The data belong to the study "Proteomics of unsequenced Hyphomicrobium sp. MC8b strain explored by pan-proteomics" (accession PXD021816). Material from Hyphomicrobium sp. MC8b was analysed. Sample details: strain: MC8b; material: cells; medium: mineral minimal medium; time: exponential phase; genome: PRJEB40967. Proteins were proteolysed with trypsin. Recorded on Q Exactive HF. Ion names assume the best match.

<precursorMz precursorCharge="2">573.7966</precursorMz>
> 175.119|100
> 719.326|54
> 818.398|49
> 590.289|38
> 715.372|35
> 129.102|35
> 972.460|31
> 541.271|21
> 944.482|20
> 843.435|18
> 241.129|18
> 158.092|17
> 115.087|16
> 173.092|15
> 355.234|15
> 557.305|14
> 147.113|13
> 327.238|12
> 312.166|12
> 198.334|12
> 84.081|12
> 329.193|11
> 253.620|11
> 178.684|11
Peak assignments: 175.119 y1, 590.289 y5, 719.326 y6, 818.398 y7, 173.092 b2, 329.193 b3, 557.305 b5, 715.372 b7, 843.435 b8, 158.092 y1-NH3, 312.166 b3-NH3
Interpretation: ATRVESAQER (prob. 99%)
Elemental formula: C45H79N17O18; Calculated mass: 1145.5789 Da; Bond coverage: 7 of 9; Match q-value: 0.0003; Precursor neutral mass: 1145.579 Da